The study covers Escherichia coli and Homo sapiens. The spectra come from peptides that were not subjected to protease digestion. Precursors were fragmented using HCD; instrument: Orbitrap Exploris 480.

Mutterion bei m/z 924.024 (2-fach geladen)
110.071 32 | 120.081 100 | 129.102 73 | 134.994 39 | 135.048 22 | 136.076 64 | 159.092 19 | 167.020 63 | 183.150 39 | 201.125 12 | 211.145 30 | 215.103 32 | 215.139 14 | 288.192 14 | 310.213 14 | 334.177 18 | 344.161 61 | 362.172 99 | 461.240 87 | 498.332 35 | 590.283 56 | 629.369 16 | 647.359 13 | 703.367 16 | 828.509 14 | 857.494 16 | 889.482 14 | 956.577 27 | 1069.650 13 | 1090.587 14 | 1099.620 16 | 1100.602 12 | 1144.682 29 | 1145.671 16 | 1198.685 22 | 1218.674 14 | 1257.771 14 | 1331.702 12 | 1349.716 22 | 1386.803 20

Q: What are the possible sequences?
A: [Acetyl]-ATFVELSTKAKMPIVGL [very high]

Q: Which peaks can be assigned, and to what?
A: 120.08 [imm(F)], 183.15 [int. PI-CO], 201.13 [int. LS], 211.15 [int. PI], 215.10 [b2], 288.19 [y3], 310.21 [int. PIV], 334.18 [a3], 344.16 [b3-H2O], 362.17 [b3], 461.24 [b4], 498.33 [y5], 590.28 [b5], 629.37 [y6], 703.37 [b6], 828.51 [y8], 1090.59 [b10], 1144.68 [y11], 1218.67 [b11], 1257.77 [y12], 1331.70 [b12-H2O], 1349.72 [b12], 1386.80 [y13]

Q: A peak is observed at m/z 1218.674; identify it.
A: Ion: b11. m/z: 1218.674. Corresponds to the first 11 residues (ATFVELSTKAK), charge 1+.